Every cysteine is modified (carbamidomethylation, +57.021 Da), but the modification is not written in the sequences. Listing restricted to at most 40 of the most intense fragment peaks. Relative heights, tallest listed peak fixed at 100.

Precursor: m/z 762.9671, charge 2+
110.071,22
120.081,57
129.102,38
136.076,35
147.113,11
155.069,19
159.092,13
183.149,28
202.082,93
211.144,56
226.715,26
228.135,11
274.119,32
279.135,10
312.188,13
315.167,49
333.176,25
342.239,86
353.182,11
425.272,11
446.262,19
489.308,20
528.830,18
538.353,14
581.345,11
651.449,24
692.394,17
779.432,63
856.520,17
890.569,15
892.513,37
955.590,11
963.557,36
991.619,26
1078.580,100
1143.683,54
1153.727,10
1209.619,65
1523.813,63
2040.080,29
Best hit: TPIIIIPAATTSLIT (80%)
Measured neutral mass: 1523.920 Da
Labelled peaks:
mz,ion
312.188,b3
425.272,b4
538.353,b5
651.449,b6
890.569,b9
991.619,b10

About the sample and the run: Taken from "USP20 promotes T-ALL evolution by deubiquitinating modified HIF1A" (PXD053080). Sample organism: Homo sapiens. Sample conditions: material: cell lysate immunoprecipitate; genotype: USP20-Flag overexpression; treatment: anti-Flag (USP20-Flag) pull-down. The proteins were cleaved with trypsin. Mass spectrometer used: Orbitrap Exploris 480. Note that fragments of known charge are reported as if singly charged.